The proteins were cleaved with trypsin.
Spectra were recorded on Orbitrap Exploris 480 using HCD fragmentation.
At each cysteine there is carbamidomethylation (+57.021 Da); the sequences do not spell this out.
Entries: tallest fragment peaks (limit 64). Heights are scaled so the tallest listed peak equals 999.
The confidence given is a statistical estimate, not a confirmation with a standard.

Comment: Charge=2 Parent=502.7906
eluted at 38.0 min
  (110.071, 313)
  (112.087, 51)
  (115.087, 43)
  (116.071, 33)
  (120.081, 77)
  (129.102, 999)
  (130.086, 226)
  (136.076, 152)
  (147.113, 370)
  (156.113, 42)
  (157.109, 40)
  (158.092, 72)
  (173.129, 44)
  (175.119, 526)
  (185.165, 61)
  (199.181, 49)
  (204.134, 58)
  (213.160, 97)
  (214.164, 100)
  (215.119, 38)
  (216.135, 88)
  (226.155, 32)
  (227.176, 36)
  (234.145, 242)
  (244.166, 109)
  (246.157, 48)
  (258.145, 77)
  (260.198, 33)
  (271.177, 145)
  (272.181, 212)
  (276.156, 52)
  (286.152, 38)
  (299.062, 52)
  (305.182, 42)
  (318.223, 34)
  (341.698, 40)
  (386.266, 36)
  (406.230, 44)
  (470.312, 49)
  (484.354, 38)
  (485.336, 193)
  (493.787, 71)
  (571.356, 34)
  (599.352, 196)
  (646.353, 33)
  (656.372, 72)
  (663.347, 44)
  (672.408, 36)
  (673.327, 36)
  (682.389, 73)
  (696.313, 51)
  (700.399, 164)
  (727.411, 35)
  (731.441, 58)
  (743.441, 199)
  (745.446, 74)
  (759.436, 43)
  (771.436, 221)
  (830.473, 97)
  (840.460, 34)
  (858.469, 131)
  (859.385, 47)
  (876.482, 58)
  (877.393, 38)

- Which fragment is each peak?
  147.113 = y1+ +K | 234.145 = y2+ +S | 305.182 = y3+ +A | 406.230 = y4+ +T | 470.312 = b4+ | 599.352 = b5+ +E | 700.399 = b6+ +T | 771.436 = b7+ +A | 858.469 = b8+ +S | 129.102 = y1-H2O+ | 130.086 = y1-NH3+ | 216.135 = y2-H2O+ | 682.389 = b6-H2O+ | 341.698 = b6-H2O++ | 840.460 = b8-H2O+ | 571.356 = a5+ | 672.408 = a6+ | 743.441 = a7+ | 830.473 = a8+ | 493.787 = precursor-H2O++ | 112.087 = imm. R-NH3

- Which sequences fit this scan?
  RISIETASK
How sure: secure, 99%
Other contenders: n/a

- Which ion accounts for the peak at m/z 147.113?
  m/z 147.113 represents y1+, namely the last residue (K), charge 1+.

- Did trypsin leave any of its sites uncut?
  1 altogether: after R1.